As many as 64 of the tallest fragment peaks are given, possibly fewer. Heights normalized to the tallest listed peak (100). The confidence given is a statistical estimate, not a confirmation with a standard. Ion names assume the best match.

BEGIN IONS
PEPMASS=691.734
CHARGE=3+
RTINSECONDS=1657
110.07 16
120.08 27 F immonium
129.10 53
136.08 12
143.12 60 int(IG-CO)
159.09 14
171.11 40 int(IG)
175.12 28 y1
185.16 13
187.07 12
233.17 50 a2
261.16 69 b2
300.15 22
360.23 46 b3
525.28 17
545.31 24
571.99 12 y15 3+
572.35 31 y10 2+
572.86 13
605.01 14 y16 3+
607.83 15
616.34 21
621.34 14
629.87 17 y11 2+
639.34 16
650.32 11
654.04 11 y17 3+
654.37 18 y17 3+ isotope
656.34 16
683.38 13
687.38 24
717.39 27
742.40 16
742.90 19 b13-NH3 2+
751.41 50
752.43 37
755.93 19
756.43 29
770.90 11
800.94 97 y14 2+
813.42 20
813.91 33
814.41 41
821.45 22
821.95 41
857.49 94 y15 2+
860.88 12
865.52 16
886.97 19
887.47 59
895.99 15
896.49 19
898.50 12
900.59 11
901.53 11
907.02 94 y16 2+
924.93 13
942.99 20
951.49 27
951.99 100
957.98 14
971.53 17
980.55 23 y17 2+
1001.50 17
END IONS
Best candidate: IFVIVQDDKDLSKAIGRR
Certainty: confident
Other possibilities: none
Matched intensity: 41%
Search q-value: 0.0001
From protein: Transcription termination/antitermination protein NusA (nusA, B2UQQ4)
Protein positions: 309-326
Organism: Akkermansia muciniphila
Observed mass: 2072.180 Da
Order not shown by the fragments: V5-D7, K9-R17

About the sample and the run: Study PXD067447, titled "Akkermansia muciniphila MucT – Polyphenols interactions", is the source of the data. This sample is of Akkermansia muciniphila ATCC BAA-835 origin. The sample: strain: MucT (ATCC BAA-835); material: cells; medium: basal medium; treatment: vehicle control; time: 12 h. Protease: trypsin. Acquired on Orbitrap Exploris 480 with HCD.